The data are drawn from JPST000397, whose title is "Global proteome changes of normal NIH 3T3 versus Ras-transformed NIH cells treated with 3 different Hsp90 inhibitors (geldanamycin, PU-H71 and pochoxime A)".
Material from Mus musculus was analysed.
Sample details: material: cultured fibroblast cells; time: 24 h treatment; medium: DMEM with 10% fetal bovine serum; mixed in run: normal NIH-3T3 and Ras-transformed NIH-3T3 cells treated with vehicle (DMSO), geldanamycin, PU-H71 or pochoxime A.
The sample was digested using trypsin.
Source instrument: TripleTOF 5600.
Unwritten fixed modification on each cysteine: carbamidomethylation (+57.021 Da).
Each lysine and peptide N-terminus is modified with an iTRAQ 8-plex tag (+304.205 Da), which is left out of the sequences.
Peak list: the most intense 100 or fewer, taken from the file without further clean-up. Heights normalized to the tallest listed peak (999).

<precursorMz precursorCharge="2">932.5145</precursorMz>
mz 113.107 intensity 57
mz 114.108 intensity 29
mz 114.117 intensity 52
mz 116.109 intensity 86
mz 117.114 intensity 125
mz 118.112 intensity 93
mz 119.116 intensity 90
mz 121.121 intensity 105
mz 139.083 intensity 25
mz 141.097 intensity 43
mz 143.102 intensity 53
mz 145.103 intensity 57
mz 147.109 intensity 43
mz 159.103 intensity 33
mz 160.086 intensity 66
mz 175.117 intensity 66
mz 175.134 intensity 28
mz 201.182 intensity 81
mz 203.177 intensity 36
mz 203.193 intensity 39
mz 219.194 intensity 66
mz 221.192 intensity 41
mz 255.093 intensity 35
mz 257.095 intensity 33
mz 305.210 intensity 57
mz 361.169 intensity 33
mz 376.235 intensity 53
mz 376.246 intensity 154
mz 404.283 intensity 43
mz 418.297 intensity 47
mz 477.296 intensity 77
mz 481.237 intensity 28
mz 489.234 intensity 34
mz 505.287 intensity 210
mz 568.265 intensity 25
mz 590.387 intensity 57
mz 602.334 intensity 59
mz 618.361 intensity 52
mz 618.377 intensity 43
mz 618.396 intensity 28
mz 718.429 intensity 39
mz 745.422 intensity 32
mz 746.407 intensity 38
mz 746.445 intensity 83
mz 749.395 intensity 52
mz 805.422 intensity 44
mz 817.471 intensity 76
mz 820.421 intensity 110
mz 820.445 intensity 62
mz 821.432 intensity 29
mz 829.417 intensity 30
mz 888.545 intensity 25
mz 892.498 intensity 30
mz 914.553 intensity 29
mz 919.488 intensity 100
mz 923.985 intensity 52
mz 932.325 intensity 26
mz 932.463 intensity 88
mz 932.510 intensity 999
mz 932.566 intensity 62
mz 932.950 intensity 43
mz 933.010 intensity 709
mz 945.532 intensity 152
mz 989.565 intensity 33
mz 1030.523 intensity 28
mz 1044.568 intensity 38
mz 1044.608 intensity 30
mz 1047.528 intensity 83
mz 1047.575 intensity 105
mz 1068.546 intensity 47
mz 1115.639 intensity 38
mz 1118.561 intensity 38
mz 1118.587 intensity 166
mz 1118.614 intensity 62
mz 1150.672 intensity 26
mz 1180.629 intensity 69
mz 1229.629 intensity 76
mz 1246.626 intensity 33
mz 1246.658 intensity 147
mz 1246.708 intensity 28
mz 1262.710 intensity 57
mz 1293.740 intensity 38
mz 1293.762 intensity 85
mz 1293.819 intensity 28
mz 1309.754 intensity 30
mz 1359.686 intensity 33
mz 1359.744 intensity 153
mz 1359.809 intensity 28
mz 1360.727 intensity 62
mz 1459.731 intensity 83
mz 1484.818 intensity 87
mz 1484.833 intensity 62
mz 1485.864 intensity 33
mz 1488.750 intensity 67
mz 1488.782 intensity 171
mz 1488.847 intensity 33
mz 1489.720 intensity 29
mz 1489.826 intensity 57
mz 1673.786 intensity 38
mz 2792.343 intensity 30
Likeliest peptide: AELQAQVAFLQGER
Reliability: 99%
Elemental formula: C75[13C]7H134N23[15N]O25
Calculated mass: 1863.0157 Da
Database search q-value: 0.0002
Protein match: Striatin-4 (Strn4, P58404)
Position in protein: 91-104
Organism: Mus musculus
Neutral mass: 1863.014 Da
Order not shown by the fragments: Q11-E13
Peak labels: {"113.107": "reporter ion", "114.108": "reporter ion", "114.117": "reporter ion", "116.109": "reporter ion", "117.114": "reporter ion", "118.112": "reporter ion", "119.116": "reporter ion", "121.121": "reporter ion", "175.117": "y(1)", "376.246": "b(1)", "477.296": "a(2)", "489.234": "y(4)", "505.287": "b(2)", "590.387": "a(3)", "602.334": "y(5)", "618.377": "b(3)", "746.445": "b(4)", "749.395": "y(6)", "817.471": "b(5)", "820.421": "y(7)", "821.432": "y(7) iso1", "919.488": "y(8)", "923.985": "precursor-NH3++", "932.510": "precursor++", "933.010": "precursor++ iso1", "945.532": "b(6)", "1030.523": "y(9)-NH3", "1044.608": "b(7)", "1047.575": "y(9)", "1115.639": "b(8)", "1118.587": "y(10)", "1229.629": "y(11)-NH3", "1246.658": "y(11)", "1262.710": "b(9)", "1359.744": "y(12)", "1485.864": "b(11)-H2O", "1488.782": "y(13)"}